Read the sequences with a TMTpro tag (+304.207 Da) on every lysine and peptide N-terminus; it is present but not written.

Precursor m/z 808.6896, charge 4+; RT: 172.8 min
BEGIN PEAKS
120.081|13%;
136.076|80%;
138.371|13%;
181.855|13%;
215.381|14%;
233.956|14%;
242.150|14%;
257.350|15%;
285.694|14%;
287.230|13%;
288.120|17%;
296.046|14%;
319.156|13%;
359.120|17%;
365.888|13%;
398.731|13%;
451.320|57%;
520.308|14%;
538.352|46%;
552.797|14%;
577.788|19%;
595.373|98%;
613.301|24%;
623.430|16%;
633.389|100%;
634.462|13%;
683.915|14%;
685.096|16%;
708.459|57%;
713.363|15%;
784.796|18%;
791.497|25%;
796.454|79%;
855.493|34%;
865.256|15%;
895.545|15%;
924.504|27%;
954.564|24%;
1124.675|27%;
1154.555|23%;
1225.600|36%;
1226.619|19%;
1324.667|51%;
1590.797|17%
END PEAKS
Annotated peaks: 136.076 is immonium Y, 242.150 is int(AGL), 288.120 is int(TGE), 359.120 is int(QDD), 451.320 is y1, 520.308 is b2, 538.352 is y2, 595.373 is y3, 633.389 is b3, 708.459 is y4, 791.497 is y5-CH4SO, 796.454 is b4, 855.493 is y5, 924.504 is b5, 954.564 is y6, 1124.675 is y8, 1154.555 is b7, 1225.600 is b8, 1324.667 is b9
Peptide call: TNLYQDDAVTGEAAGLALGLVM[Oxidation]LGSK [firm]
Formula: C129[13C]14H237N31[15N]4O46S
Monoisotopic mass: 3230.7354 Da
Precursor mass error: -1.9 ppm
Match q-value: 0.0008
Residues whose order the peaks leave open: T1-N2, T10-L18, G19-L20

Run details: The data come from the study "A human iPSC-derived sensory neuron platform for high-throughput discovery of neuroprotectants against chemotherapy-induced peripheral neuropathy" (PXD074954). Species of origin: Homo sapiens. The sample: run type: fraction series; extract: Fe-NTA phosphopeptide enrichment; fraction: 1. The protease used was trypsin. MS2 spectra: HCD, acquired on Orbitrap Ascend.